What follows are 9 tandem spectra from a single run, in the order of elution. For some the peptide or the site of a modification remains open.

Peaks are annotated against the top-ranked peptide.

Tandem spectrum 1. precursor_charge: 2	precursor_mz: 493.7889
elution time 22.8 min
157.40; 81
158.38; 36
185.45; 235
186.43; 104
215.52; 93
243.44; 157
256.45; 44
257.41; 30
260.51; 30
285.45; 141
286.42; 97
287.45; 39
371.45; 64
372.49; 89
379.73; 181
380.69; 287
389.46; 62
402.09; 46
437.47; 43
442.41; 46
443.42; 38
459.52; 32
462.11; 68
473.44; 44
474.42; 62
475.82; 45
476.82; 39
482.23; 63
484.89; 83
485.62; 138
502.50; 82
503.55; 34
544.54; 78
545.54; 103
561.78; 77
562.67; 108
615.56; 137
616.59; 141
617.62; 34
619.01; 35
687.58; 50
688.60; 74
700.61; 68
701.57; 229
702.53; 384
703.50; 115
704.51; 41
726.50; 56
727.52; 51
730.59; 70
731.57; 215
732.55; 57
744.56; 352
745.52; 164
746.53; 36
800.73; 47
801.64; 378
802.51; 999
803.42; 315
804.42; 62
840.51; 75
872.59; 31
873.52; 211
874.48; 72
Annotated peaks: 157.40: a2, 185.45: b2, 243.44: y2-NH3, 256.45: b3, 260.51: y2, 371.45: b4, 442.41: b5, 473.44: y4, 544.54: y5, 615.56: y6, 726.50: b8, 730.59: y7, 801.64: y8, 872.59: y9
Possible peptides:
1) IAADAANVLK with an M+1 precursor, probability 0.98
Elemental formula: C43H76N12O14 | Explained intensity: 19% | Cleavages seen: 7 of 9 | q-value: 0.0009 | Measured neutral mass: 985.563 Da (M+1 peak)

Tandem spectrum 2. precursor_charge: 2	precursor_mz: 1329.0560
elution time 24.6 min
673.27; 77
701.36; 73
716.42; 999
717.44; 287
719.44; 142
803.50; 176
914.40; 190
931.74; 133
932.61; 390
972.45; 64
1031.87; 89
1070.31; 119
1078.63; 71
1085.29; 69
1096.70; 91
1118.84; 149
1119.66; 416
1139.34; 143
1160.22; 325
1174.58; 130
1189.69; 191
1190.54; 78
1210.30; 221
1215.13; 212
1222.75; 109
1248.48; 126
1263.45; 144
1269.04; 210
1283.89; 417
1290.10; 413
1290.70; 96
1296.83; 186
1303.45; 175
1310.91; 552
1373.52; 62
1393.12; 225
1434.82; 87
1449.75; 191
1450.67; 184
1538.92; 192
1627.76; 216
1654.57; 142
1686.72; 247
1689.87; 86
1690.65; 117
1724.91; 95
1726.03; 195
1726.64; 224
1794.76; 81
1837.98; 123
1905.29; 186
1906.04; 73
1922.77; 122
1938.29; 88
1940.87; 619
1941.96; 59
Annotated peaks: 701.36: b6-H2O, 716.42: y6, 717.44: y6 isotope, 719.44: b6, 932.61: y8, 1031.87: y9, 1078.63: b9, 1118.84: y10, 1189.69: b10-H2O, 1190.54: b10-H2O isotope, 1290.70: b11-H2O, 1449.75: y13, 1450.67: y13 isotope, 1689.87: y15-H2O, 1724.91: b15, 1922.77: b17-H2O, 1940.87: b17, 1941.96: b17 isotope
Possible peptides:
1) EETEDDTEEETTESVSEPETIEK with an M+1 precursor, probability 0.90
Elemental formula: C106H166N24O55 | Explained intensity: 36% | Cleavages seen: 7 of 22 | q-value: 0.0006 | Measured neutral mass: 2656.097 Da (M+1 peak)

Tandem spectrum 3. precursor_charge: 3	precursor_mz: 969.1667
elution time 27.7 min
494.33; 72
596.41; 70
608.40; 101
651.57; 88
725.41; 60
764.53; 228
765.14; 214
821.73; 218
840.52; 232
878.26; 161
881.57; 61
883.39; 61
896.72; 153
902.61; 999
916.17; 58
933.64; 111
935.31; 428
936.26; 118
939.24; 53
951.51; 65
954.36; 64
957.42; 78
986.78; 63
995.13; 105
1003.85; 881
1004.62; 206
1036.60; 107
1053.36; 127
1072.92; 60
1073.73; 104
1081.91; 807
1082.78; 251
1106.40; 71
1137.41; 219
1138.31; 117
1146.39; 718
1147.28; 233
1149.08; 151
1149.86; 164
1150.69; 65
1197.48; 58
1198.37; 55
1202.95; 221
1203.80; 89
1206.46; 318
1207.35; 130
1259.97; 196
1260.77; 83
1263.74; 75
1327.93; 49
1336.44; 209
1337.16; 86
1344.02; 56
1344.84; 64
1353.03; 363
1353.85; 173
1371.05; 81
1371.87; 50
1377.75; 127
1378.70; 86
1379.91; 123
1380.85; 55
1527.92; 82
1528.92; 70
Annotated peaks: 494.33: y4, 596.41: b6-H2O, 608.40: y5, 651.57: y11(2+), 725.41: b7-H2O, 764.53: y13(2+) or y20(3+), 821.73: y14(2+), 878.26: y15(2+), 881.57: b9-H2O, 883.39: y23(3+), 902.61: y24(3+), 933.64: y8, 935.31: y16(2+) or y25(3+), 986.78: b18(2+), 1003.85: y17(2+), 1036.60: b10, 1053.36: y18(2+), 1081.91: y19(2+), 1146.39: y20(2+), 1149.08: b21(2+), 1202.95: y21(2+) or y10, 1206.46: b22(2+), 1259.97: y22(2+), 1263.74: b12, 1336.44: b24(2+), 1353.03: y24(2+), 1377.75: b13, 1378.70: b13 isotope, 1379.91: b25(2+), 1527.92: y13, 1528.92: y13 isotope
Possible peptides:
1) TVGENIEGVHNLNPEVIRPVENPYSK with an M+1 precursor, probability 0.90
Elemental formula: C127H202N36O42 | Explained intensity: 67% | Cleavages seen: 17 of 25 | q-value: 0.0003 | Measured neutral mass: 2904.478 Da (M+1 peak)

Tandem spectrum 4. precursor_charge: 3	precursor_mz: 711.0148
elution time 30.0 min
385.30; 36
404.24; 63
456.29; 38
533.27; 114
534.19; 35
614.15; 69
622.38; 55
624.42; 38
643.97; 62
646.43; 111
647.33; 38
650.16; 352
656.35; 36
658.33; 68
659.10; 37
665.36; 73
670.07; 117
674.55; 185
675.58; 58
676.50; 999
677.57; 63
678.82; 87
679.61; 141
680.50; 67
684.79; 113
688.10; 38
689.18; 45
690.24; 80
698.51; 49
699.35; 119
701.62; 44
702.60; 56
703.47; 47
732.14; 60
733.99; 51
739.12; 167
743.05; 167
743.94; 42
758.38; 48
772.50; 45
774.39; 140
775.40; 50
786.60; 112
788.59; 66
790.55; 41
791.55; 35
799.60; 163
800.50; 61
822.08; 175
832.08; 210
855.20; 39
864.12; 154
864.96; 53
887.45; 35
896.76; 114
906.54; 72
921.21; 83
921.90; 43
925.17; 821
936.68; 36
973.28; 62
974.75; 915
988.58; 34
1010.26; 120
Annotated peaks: 404.24: y3, 533.27: y4, 534.19: y4 isotope, 646.43: y5, 647.33: y5 isotope, 670.07: b12-H2O(2+), 678.82: b12(2+), 743.05: b13(2+) or y13-H2O(2+), 772.50: b7, 774.39: y6, 775.40: y6 isotope, 799.60: b14(2+), 864.12: b15(2+), 887.45: y7, 921.21: b16(2+), 988.58: y8
Possible peptides:
1) VHLYDGSPLC[Carbamidomethyl]TLQLENDR with an M+1 precursor, probability 0.90
Elemental formula: C91H144N26O31S | Explained intensity: 19% | Cleavages seen: 8 of 17 | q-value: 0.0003 | Measured neutral mass: 2130.023 Da (M+1 peak)

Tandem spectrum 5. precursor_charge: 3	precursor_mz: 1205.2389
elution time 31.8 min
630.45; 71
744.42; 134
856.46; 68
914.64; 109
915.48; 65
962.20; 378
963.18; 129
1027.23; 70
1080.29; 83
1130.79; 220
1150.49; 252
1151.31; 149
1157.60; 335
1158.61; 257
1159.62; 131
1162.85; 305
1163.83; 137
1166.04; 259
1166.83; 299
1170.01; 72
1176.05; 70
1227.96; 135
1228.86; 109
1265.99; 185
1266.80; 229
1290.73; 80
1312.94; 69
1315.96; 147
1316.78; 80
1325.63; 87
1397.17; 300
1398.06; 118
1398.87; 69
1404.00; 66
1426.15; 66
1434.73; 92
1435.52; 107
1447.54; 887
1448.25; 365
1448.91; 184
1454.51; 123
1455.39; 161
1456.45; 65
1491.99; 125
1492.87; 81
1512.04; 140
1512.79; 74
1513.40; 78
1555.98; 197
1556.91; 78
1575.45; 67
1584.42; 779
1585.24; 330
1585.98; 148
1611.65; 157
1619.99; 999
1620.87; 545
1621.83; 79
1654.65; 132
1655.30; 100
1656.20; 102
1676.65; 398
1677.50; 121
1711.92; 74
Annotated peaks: 630.45: y5, 1080.29: y20(2+) or y31(3+), 1130.79: y21(2+), 1150.49: y33(3+), 1166.04: y22(2+), 1170.01: b22(2+), 1227.96: b23(2+), 1265.99: y24(2+), 1290.73: b25-H2O(2+), 1315.96: y25(2+), 1397.17: y26(2+), 1435.52: b14-H2O, 1454.51: y27(2+), 1491.99: b29(2+), 1512.04: y28(2+), 1555.98: y29(2+), 1575.45: y30-H2O(2+), 1584.42: y30(2+), 1619.99: y31(2+), 1654.65: b32(2+), 1676.65: y32(2+)
Possible peptides:
1) YPIAGSDDYVTVATTRPETMLGDSGVAVN[Deamidated]PNDER with an M+2 precursor, probability 0.65
2) something unlisted, probability 0.35
Measured neutral mass: 3612.695 Da (M+2 peak)

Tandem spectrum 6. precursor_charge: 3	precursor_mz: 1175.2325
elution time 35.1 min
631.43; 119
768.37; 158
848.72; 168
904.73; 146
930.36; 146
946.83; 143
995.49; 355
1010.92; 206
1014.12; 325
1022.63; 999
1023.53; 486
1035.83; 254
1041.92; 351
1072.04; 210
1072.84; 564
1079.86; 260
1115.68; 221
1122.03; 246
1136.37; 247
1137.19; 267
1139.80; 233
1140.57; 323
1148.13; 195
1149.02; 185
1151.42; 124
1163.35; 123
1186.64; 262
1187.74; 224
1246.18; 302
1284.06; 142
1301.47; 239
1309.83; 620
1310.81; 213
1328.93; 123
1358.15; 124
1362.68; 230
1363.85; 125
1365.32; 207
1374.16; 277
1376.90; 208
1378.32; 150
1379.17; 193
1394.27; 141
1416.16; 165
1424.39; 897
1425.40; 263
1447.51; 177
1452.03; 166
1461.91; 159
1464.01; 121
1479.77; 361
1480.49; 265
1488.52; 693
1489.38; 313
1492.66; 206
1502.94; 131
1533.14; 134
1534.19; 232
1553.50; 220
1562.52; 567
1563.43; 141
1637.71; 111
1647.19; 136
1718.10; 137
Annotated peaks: 768.37: y6, 848.72: y15(2+), 930.36: y16(2+), 1022.63: b27(3+) or y18(2+), 1041.92: y27(3+), 1072.84: y19(2+), 1079.86: y28(3+), 1115.68: y9, 1122.03: y20(2+), 1137.19: y30(3+), 1186.64: y10, 1187.74: y10 isotope, 1246.18: y22(2+), 1309.83: b24(2+), 1362.68: b12-NH3, 1363.85: b12-NH3 isotope, 1365.32: y24-H2O(2+), 1374.16: y24(2+), 1378.32: b25(2+), 1424.39: y25(2+), 1452.03: b26(2+), 1488.52: y26(2+), 1533.14: b27(2+), 1562.52: y27(2+)
Possible peptides:
1) NGDIFQTQQFTVVGQ[Deamidated]YGTHVDAPIHFYPEGR with an M+1 precursor, probability 0.30
2) NGDIFQTQ[Deamidated]QFTVVGQYGTHVDAPIHFYPEGR with an M+1 precursor, probability 0.20
3) N[Deamidated]GDIFQTQQFTVVGQYGTHVDAPIHFYPEGR with an M+1 precursor, probability 0.20
4) NGDIFQTQQ[Deamidated]FTVVGQYGTHVDAPIHFYPEGR with an M+1 precursor, probability 0.15
5) something unlisted, probability 0.15
Measured neutral mass: 3522.676 Da (M+1 peak)

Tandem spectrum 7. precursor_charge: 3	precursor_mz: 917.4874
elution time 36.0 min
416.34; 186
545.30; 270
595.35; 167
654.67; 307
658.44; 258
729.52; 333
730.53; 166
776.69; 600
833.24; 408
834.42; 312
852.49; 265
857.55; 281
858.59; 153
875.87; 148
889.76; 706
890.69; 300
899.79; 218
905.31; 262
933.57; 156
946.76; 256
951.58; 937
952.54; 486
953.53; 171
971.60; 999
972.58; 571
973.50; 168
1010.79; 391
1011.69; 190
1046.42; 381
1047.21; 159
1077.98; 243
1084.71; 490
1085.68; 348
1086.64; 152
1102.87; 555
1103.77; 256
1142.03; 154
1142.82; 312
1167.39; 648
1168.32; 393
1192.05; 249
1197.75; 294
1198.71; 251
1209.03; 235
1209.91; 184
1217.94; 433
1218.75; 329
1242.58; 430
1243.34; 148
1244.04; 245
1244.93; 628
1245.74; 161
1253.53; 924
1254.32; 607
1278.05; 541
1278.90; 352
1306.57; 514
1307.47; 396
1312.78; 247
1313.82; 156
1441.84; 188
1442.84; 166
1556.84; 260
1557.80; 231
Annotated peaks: 416.34: y4, 545.30: y5, 595.35: b6, 654.67: b13(2+), 658.44: y6, 729.52: y7, 730.53: y7 isotope, 776.69: b15(2+), 833.24: b16(2+), 852.49: b9, 857.55: y8, 858.59: y8 isotope, 889.76: b17(2+), 899.79: y16(2+), 933.57: b10-H2O, 946.76: b18(2+), 951.58: b10, 952.54: b10 isotope, 971.60: y9, 972.58: y9 isotope, 1010.79: b19(2+), 1046.42: b20(2+), 1077.98: y20(2+), 1084.71: y10, 1085.68: y10 isotope, 1102.87: b21(2+), 1142.03: y21(2+), 1167.39: b22(2+), 1192.05: y22(2+), 1197.75: y11, 1198.71: y11 isotope, 1217.94: b23(2+), 1242.58: y23(2+), 1253.53: b24(2+), 1278.05: y24(2+), 1306.57: y25(2+), 1312.78: y12, 1313.82: y12 isotope, 1441.84: y13, 1442.84: y13 isotope, 1556.84: y14, 1557.80: y14 isotope
Possible peptides:
1) HGATVEGSIVKIDEDLLNQALETAPK with an M+2 precursor, probability 0.90
2) HGATVEGSIVKIDEDLLN[Deamidated]QALETAPK with an M+1 precursor, probability 0.05
The 1 Da shift has two readings: isotope or deamidation.
Elemental formula: C119H198N32O42 | Explained intensity: 72% | Cleavages seen: 21 of 25 | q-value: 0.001 | Measured neutral mass: 2749.440 Da (M+2 peak)

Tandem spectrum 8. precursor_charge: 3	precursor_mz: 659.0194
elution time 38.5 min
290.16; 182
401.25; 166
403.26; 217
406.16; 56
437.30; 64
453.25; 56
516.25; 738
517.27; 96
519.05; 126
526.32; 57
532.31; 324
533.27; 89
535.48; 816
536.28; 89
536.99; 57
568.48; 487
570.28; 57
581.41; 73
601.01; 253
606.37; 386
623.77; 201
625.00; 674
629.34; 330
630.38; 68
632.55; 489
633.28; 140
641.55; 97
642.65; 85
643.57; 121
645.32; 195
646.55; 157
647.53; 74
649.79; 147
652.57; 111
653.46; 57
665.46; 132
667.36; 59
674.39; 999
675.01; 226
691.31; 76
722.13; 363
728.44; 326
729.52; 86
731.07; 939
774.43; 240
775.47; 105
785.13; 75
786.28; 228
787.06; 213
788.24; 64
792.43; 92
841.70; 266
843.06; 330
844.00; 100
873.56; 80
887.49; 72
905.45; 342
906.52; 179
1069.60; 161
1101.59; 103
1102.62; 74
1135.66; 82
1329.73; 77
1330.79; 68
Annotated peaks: 290.16: y2, 403.26: y3, 406.16: b3, 437.30: y7(2+), 453.25: b8(2+), 526.32: y9-H2O(2+), 532.31: y4, 533.27: y4 isotope, 535.48: y9(2+), 601.01: b11(2+), 645.32: y5, 665.46: b12(2+), 691.31: b6, 722.13: b13(2+), 728.44: y13(2+), 774.43: y6, 775.47: y6 isotope, 785.13: y14(2+), 786.28: b14(2+), 792.43: b7, 841.70: y15(2+), 843.06: b15(2+), 873.56: y7, 887.49: b8-H2O, 905.45: b8, 906.52: b8 isotope, 1069.60: y9, 1101.59: b10, 1102.62: b10 isotope, 1329.73: b12, 1330.79: b12 isotope
Possible peptides:
1) YEIIGDTLPVVELELDR with an M+1 precursor, probability 0.99
Elemental formula: C89H144N20O30 | Explained intensity: 42% | Cleavages seen: 12 of 16 | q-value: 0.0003 | Measured neutral mass: 1974.036 Da (M+1 peak)

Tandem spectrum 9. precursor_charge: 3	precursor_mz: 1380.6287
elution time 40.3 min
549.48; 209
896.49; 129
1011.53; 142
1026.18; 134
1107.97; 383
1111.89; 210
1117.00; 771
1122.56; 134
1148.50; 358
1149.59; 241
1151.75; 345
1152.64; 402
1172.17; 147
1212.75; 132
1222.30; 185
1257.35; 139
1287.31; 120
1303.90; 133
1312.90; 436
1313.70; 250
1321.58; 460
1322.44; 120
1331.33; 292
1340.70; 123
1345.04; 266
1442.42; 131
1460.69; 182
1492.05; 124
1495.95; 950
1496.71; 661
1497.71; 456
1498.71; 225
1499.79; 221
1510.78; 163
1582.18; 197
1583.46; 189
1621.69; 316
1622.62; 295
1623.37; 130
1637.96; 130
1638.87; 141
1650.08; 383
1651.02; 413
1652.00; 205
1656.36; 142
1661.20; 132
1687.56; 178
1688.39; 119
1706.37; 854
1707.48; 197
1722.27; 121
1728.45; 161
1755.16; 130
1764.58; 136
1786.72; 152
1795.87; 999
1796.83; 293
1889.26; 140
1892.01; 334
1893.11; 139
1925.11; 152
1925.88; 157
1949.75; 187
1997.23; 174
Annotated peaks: 549.48: y5, 896.49: y8, 1011.53: y9, 1107.97: y19(2+), 1122.56: y10-H2O, 1148.50: b11, 1149.59: b11 isotope, 1222.30: y21(2+), 1321.58: y23(2+), 1460.69: y25(2+), 1495.95: y26(2+), 1510.78: y13, 1582.18: y28(2+), 1706.37: y30(2+), 1795.87: b17 or b32(2+), 1889.26: b34(2+), 1892.01: y34(2+), 1949.75: y35(2+), 1997.23: b36(2+)
Possible peptides:
1) IKDGAQDTFGDAYDQAVEYGENLKEQLQ[Deamidated]DMTDSVTDK with an M+1 precursor, probability 0.40
2) IKDGAQDTFGDAYDQAVEYGENLKEQ[Deamidated]LQDMTDSVTDK with an M+1 precursor, probability 0.25
3) IKDGAQDTFGDAYDQ[Deamidated]AVEYGENLKEQLQDMTDSVTDK with an M+1 precursor, probability 0.15
4) IKDGAQDTFGDAYDQAVEYGEN[Deamidated]LKEQLQDMTDSVTDK with an M+1 precursor, probability 0.15
Measured neutral mass: 4138.864 Da (M+1 peak)

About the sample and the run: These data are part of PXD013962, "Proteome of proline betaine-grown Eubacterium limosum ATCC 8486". The sample was obtained from Eubacterium limosum. Sample conditions: strain: ATCC 8486; material: cells; medium: defined medium with 50 mM proline betaine; treatment: growth substrate proline betaine. For digestion, trypsin was used. What were the spectra measured on? Orbitrap Fusion. Fragment tolerance: 0.5 m/z.